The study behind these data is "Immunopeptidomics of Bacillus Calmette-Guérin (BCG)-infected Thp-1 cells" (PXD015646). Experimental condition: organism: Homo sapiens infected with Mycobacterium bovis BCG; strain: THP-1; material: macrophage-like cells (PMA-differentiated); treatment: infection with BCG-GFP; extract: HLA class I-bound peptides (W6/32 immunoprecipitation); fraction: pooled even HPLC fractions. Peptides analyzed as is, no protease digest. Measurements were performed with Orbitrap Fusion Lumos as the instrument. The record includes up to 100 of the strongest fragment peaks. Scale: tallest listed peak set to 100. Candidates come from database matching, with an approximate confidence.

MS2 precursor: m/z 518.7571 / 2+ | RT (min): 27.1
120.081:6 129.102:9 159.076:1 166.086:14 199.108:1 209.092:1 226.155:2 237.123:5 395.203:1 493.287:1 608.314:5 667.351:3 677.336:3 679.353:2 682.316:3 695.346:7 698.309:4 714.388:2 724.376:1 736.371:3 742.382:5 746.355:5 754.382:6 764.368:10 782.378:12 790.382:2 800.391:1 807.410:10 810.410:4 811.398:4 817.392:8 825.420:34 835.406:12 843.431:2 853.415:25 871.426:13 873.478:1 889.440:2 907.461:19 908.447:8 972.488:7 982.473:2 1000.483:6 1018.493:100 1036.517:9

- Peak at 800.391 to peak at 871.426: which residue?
  The gap is 71.035, which matches alanine (A), residue mass 71.037.

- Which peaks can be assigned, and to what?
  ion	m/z
y1	166.086
y2	237.123
y6	682.316
y7	810.410
y8	907.461
b7	800.391
b8	871.426
b2-H2O	209.092
b4-H2O	493.287
b5-H2O	608.314
b6-H2O	695.346
b7-H2O	782.378
b8-H2O	853.415
a2	199.108
a8	843.431
F immonium	120.081

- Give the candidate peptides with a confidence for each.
  EPKRDSSAF [0.99]